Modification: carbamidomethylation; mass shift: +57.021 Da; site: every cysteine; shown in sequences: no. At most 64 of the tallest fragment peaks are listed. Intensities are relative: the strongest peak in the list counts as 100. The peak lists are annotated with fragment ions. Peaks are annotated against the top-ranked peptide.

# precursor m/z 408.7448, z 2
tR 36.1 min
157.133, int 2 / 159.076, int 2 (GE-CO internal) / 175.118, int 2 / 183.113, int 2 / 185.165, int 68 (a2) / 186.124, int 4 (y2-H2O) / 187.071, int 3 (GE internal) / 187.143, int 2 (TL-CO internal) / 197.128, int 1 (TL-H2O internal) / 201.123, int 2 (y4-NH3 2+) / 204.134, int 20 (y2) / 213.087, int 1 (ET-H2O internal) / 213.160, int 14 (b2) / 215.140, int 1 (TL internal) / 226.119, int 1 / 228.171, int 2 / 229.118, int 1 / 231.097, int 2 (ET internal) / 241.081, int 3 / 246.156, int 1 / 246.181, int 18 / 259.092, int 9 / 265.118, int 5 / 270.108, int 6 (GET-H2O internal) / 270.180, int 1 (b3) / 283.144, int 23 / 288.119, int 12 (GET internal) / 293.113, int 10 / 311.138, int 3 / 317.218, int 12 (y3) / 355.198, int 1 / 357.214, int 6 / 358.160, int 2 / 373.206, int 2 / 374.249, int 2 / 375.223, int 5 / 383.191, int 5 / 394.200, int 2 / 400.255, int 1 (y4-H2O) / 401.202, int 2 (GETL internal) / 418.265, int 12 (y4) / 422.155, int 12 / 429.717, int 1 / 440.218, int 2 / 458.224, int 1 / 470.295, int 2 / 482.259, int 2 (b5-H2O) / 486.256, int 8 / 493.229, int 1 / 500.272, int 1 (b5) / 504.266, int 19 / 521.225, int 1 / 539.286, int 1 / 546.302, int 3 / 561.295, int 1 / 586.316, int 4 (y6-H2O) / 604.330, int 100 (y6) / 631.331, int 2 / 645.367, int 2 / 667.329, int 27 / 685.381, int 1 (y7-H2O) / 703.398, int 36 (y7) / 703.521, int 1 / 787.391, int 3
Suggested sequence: IVGETLGK (confident, 99%)
Mods: none; Chemical formula: C36H65N9O12; Precursor mass error: -0.3 ppm; Explained intensity: 62%; Backbone bonds with an ion: 6 of 7; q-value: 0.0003; From protein: Type 2 topoisomerase subunit A (gyrA, O67108); Protein positions: 68-75; Taxon: Aquifex aeolicus

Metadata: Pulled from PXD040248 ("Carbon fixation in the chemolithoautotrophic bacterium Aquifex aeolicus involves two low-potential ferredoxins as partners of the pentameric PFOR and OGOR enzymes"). Organism: Aquifex aeolicus. Experimental condition: strain: VF5; material: cells; medium: SME mineral medium with H2/CO2 and thiosulfate; time: late exponential phase; extract: soluble fraction. Protein digestion was performed with trypsin. Instrument and fragmentation method: Q Exactive, HCD.